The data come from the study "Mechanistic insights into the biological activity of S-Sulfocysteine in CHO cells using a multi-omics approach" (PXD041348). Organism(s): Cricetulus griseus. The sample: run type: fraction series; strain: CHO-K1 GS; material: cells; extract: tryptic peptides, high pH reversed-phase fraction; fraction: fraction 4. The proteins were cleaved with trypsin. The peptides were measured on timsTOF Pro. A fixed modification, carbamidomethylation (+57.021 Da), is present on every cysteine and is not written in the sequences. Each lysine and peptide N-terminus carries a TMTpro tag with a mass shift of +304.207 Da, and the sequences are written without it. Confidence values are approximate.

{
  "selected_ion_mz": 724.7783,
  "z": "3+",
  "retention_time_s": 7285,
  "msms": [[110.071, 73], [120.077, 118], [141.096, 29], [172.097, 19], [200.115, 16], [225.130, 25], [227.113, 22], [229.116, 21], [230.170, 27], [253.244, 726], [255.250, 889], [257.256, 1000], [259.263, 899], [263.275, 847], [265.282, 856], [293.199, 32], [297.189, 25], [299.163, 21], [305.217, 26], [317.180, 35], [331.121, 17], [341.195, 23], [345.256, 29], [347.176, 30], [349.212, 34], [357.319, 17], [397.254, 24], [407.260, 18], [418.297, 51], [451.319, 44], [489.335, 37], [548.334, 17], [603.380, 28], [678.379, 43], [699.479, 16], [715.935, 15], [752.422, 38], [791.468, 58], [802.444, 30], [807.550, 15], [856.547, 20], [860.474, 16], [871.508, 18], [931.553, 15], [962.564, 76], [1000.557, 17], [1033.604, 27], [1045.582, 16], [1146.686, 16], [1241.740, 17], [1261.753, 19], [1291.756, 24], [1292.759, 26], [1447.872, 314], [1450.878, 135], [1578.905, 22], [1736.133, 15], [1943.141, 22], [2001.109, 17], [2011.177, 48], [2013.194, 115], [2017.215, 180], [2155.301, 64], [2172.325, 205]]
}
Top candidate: MLEILEQQKK (prob. 90%)
Monoisotopic mass: 2171.3169 Da
Mass error: -1.8 ppm
Source protein: Uridine 5'-monophosphate synthase (Umps, G3GSP0)
Protein positions: 179-188
Measured neutral mass: 2171.313 Da
Residues the ladder does not order: M1-E3, L5-E6, Q7-K9
Annotated peaks: 305.22 = tag ion, 451.32 = y1, 678.38 = b3, 791.47 = b4, 1033.60 = b6, 2172.33 = precursor